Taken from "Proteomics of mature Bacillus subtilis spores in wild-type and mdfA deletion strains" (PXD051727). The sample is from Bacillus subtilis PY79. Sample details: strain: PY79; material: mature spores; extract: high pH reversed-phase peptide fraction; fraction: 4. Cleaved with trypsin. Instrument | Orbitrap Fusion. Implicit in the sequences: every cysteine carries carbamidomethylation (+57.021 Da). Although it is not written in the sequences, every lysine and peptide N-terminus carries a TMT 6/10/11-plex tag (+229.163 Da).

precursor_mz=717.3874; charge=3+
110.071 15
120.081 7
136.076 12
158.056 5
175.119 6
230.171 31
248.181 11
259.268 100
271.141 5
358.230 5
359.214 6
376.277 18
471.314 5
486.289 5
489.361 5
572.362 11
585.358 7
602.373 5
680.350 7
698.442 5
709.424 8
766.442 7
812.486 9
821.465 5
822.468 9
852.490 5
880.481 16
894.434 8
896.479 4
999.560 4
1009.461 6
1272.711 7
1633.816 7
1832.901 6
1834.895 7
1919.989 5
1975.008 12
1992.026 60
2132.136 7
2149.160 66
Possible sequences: {"EYLNEIYNSQGVLK, carrying a sodium ion in place of a proton (+21.982 Da) at an undetermined site": 0.30, "ETPSAQEFQLEREK": 0.05}
Neutral mass: 2149.140 Da
Assignments, assuming the first: 230.171 (whole tag), 376.277 (y1), 136.076 (imm Y), 359.214 (b1), 489.361 (y2), 896.479 (y13 2+)